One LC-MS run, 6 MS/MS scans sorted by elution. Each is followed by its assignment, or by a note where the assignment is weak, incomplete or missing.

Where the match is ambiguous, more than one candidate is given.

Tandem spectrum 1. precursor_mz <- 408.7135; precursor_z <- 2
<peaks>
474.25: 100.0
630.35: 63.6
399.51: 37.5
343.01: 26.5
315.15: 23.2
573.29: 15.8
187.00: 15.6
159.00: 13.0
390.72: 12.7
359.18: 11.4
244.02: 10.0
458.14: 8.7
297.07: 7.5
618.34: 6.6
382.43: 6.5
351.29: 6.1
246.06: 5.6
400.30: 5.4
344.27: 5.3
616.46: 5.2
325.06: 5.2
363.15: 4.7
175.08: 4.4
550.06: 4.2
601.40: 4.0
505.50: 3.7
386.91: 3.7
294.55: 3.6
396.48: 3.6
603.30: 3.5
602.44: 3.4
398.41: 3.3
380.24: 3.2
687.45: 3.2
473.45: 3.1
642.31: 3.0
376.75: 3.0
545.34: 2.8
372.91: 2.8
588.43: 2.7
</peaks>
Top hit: N(deam)AGVDLAR, 0.90 or GEGVDIAR, 0.05
More than one sequence is compatible with the scan.
Monoisotopic mass: 815.4137 Da
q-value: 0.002
Precursor neutral mass: 815.412 Da
Order taken from the database: N1-A2
What each peak is, taking the likeliest candidate: a2 at 159.00, y1 at 175.08, b2 at 187.00, b3 at 244.02, y2 at 246.06, a4 at 315.15, b4-H2O at 325.06, b4 at 343.01, y3 at 359.18, prec-H2O²⁺ at 399.51, b5 at 458.14, y4 at 474.25, y5 at 573.29, y6 at 630.35, b7 at 642.31

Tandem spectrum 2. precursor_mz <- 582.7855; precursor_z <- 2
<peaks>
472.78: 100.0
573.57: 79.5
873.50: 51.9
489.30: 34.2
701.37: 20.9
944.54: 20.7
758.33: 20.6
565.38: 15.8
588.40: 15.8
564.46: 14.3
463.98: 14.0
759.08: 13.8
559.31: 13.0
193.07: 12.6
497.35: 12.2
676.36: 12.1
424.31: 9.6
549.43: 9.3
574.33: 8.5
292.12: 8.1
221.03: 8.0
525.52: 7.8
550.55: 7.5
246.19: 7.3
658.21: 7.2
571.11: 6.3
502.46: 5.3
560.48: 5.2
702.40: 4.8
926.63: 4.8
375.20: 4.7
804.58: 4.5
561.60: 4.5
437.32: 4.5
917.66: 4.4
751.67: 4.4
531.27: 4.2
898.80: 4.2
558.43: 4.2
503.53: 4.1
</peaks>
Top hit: GYAN(deam)GLVNEAR, 0.98
Monoisotopic mass: 1163.5571 Da
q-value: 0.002
Precursor neutral mass: 1163.556 Da
Order taken from the database: G1-Y2, A10-R11
What each peak is: a2 at 193.07, b2 at 221.03, y2 at 246.19, b3 at 292.12, y3 at 375.20, y8²⁺ at 437.32, y9²⁺ at 472.78, y4 at 489.30, b6-H2O at 559.31, b6-H2O iso1 at 560.48, prec-H2O²⁺ at 573.57, y5 at 588.40, b7-H2O at 658.21, b7 at 676.36, y6 at 701.37, y6 iso1 at 702.40, y7 at 758.33, y8 at 873.50, y9-H2O at 926.63, y9 at 944.54

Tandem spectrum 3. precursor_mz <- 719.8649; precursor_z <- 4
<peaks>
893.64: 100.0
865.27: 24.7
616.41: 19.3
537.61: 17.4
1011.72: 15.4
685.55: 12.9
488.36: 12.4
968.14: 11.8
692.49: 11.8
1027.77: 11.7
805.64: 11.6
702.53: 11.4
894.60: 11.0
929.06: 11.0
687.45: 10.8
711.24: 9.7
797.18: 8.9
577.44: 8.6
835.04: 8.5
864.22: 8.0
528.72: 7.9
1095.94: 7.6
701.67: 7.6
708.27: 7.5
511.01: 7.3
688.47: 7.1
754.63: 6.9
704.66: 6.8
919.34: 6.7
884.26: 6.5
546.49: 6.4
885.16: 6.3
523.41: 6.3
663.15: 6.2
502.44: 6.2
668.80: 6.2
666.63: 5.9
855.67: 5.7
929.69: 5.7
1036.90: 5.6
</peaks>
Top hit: NLGHGNVINTAGGGSYGHIDSPAAGAISLR, 0.90
Monoisotopic mass: 2875.4325 Da
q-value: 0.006
Precursor neutral mass: 2875.430 Da
Order taken from the database: N1-V7, I8-T10, G12-D20, P22-A23, G25-A26, S28-R30
What each peak is: y4 at 488.36, b11²⁺ at 546.49, y6 at 616.41, y7 at 687.45, b7 at 692.49, b26³⁺ at 797.18, b27³⁺ at 835.04, y9 at 855.67, y19²⁺ at 893.64, y20²⁺ at 929.06, b20²⁺ at 968.14, b21²⁺ at 1011.72, y22-H2O²⁺ at 1027.77

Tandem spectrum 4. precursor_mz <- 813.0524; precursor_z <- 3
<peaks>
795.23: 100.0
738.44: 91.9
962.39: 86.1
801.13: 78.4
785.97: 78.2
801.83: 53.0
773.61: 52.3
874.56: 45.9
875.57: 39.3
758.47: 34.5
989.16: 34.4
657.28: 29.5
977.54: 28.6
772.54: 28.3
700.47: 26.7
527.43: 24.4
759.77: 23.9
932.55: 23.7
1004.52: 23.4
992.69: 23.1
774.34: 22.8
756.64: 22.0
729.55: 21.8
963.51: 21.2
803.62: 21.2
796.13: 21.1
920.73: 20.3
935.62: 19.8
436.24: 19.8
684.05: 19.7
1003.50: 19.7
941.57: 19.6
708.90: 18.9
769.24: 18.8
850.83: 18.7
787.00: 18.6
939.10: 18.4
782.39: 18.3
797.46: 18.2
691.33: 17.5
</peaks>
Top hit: QAGWLYGGGLSATNVSDYGTYEK, 0.60 or none of these, 0.40
Precursor neutral mass: 2436.135 Da
What each peak is: b15-H2O²⁺ at 729.55, b15²⁺ at 738.44, y14²⁺ at 774.34, y18²⁺ at 941.57, y8 at 962.39, y8 iso1 at 963.51, b10 at 1003.50

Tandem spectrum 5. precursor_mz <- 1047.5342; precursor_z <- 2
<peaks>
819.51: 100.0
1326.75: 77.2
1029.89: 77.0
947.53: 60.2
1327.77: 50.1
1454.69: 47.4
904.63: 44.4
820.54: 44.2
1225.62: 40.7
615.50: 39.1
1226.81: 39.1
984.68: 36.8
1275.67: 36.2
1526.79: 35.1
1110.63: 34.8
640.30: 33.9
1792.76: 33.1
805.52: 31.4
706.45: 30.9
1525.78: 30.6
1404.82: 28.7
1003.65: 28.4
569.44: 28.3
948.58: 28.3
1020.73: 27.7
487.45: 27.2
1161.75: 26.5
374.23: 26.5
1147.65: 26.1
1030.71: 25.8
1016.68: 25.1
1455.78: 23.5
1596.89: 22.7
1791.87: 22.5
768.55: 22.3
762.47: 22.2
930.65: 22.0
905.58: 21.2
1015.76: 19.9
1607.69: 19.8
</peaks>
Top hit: ALEALAAQADYQSFQLAGAR, 0.90
Monoisotopic mass: 2093.0542 Da
Precursor neutral mass: 2093.054 Da
Order taken from the database: A1-L5, A9-S13, G18-R20
What each peak is: y4 at 374.23, y5 at 487.45, b6 at 569.44, y6 at 615.50, b7 at 640.30, y7 at 762.47, b8 at 768.55, y12 at 1326.75, y12 iso1 at 1327.77, y13 at 1454.69, y13 iso1 at 1455.78, y14 at 1525.78, y14 iso1 at 1526.79, y15 at 1596.89, b15 at 1607.69, b17 at 1791.87

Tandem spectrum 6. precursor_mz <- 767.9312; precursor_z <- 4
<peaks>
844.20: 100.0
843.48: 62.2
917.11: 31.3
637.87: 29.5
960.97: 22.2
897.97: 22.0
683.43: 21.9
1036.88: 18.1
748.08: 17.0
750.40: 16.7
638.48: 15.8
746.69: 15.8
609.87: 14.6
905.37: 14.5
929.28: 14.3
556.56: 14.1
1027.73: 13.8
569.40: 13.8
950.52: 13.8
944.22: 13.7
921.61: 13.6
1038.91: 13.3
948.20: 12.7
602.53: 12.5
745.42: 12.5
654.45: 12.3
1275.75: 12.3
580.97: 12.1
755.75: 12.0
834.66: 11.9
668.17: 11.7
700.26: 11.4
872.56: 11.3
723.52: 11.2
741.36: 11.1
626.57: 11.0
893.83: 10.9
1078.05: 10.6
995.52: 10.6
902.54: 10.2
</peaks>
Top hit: LTQIIGPVVDISFPAGSVPNIYNAVVISGK, 0.90
Monoisotopic mass: 3067.6958 Da
Precursor neutral mass: 3067.696 Da
Order taken from the database: L1-I5, G6-P7, D10-S12, P14-V18, P19-I21, Y22-A24, V25-K30
What each peak is: b5 at 569.40, y6 at 602.53, y12²⁺ at 637.87, b7 at 723.52, y17-H2O²⁺ at 834.66, y17²⁺ at 843.48, b18²⁺ at 897.97, y18²⁺ at 917.11, b9 at 921.61, y9 at 950.52

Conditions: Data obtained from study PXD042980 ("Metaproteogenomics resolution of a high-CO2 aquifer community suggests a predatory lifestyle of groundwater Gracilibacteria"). Filter protein extraction (SDS, sonication, TCA precipitation), SDS-PAGE with ten gel slices per lane, in-gel trypsin digestion; C18 nanoLC (82 min gradient) on LTQ Orbitrap Elite, CID top 20 DDA. Recorded for this sample: organism: groundwater microbial community; material: filtered groundwater biomass; setting: high-CO2 cold-water geyser groundwater; extract: SDS protein extract, in-gel tryptic digest. The peptides result from digestion with trypsin. Acquired on LTQ Orbitrap Elite with CID. The fragment scans are low resolution (about ±0.5 m/z).